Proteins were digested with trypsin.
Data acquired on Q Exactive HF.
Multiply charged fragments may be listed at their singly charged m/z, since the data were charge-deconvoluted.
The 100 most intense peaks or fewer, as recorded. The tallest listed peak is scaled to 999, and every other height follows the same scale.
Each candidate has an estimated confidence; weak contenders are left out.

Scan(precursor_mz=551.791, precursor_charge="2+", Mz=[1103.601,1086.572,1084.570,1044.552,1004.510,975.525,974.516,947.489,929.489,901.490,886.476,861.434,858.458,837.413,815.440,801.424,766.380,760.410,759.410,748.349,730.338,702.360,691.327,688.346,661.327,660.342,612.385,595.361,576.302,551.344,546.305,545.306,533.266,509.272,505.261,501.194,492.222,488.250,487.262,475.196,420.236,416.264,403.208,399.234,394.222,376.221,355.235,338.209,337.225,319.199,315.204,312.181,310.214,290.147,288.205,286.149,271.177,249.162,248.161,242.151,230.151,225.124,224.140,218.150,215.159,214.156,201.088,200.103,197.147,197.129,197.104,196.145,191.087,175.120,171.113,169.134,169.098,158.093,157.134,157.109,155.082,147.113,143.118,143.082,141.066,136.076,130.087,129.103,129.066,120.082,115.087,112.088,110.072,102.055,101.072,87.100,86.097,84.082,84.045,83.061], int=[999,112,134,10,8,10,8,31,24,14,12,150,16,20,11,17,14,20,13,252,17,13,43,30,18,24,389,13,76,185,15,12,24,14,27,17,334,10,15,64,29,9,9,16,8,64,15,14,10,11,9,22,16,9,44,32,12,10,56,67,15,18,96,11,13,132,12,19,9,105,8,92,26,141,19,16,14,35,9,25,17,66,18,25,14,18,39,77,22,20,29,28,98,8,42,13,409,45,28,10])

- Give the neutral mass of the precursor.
  1101.567 Da, from (m/z − 1.00728) × 2.

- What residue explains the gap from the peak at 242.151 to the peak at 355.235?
  It works out to 113.084, which fits leucine or isoleucine (L/I) (residue mass 113.084).

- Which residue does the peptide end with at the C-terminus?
  Lysine, symbol K.

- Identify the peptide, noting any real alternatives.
  QLIGDAEGATK - 0.99

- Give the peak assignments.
    86.10 imm(L/I)
  748.35 y8
  861.43 y9
  214.16 a2
  224.14 b2-H2O
  129.10 y1-H2O
  576.30 y6
  242.15 b2
  147.11 y1
  376.22 y4
  248.16 y2
  84.08 imm(K-NH3)
  691.33 y7
  101.07 a1
  130.09 y1-NH3
  84.05 imm(E-H2O)
  505.26 y5
  837.41 b9-H2O
  225.12 b2-NH3
  730.34 y8-H2O
  355.24 b3
  230.15 y2-H2O
  509.27 b5-H2O
  766.38 b8-H2O
  338.21 b3-NH3
  87.10 imm(L/I) 13C
  215.16 a2 13C
  319.20 y3
  249.16 y2 13C
  975.53 y10 13C
  337.23 b3-H2O
  974.52 y10
  102.06 imm(E)